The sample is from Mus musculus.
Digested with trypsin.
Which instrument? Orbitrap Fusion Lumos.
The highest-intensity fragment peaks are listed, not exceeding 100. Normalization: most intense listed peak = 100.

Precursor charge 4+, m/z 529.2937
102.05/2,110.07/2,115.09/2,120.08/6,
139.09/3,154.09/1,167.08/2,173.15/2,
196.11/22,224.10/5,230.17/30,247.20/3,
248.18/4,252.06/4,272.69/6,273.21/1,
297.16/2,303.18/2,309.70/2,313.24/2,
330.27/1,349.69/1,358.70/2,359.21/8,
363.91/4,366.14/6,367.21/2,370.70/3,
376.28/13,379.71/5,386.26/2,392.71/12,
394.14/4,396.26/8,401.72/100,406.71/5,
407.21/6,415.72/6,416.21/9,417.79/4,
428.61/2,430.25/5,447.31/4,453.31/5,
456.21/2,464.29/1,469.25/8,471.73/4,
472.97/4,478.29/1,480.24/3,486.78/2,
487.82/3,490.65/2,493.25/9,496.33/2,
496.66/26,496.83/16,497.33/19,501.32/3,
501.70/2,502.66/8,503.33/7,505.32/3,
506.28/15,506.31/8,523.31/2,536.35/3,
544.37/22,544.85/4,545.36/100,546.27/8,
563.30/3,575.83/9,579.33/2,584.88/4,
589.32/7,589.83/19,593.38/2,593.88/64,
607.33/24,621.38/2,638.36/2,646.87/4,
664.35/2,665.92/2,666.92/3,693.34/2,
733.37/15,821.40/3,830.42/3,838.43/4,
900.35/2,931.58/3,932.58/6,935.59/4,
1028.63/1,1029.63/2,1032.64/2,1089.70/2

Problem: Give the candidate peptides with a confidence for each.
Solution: [+229.1629]-EFTGS[+79.9663]PPPSATK[+229.1629]K[+229.1629] (prob. 99%)

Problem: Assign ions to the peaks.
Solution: y1 = 376.28; y3++ = 417.79; y4++ = 453.31; y5++ = 496.83; y6 = 1089.70; y6++ = 545.36; y6+++ = 363.91; y7++ = 593.88; y7+++ = 396.26; y8+++ = 428.61; b1 = 359.21; b2 = 506.28; b3 = 607.33; b4 = 664.35; y5-H2O++ = 487.82; y6-H2O++ = 536.35; y7-H2O++ = 584.88; b3-H2O = 589.32; b5-H3PO4 = 733.37; b6-H3PO4 = 830.42; a2 = 478.29; a3 = 579.33; immonium E = 102.05; immonium F = 120.08; intact tag = 230.17

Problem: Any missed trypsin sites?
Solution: Cleavage was missed after K12, for a total of 1.

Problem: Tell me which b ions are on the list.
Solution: b1, b2, b3 and b4.

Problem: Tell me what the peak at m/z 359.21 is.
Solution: The identity of the m/z 359.21 peak is b1: the first residue (E), charge 1+.